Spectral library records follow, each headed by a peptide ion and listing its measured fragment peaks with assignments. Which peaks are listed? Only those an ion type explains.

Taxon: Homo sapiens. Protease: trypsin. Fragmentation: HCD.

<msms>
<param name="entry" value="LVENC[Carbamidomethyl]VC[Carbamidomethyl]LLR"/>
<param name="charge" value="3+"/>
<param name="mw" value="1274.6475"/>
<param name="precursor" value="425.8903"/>
<productMz>102.055 133.043 158.092 175.119 185.165 201.123 213.160 226.082 229.119 244.092 246.127 271.177 274.122 275.081 281.163 288.203 342.201 373.189 386.113 387.206 401.287 404.123 456.245 544.292 561.318 599.250 616.275 660.387</productMz>
<i>3 21 4 27 25 3 16 5 3 4 9 7 8 3 5 15 6 3 5 2 22 5 8 7 100 2 12 8</i>
<assignment>"immonium E" "immonium C(cam)" "y1-NH3" "y1" "a2" "internal VE-CO" "b2" "internal EN-H2O" "internal VE" "internal EN" "internal C[Carbamidomethyl]L-CO" "y2-NH3" "internal C[Carbamidomethyl]L" "internal NC[Carbamidomethyl]" "y4²⁺" "y2" "b3" "internal VC[Carbamidomethyl]L" "internal ENC[Carbamidomethyl]-H2O" "internal C[Carbamidomethyl]LL" "y3" "internal ENC[Carbamidomethyl]" "b4" "y4-NH3" "y4" "b5-NH3" "b5" "y5"</assignment>
</msms>
Confidence in the match: very strong, 99%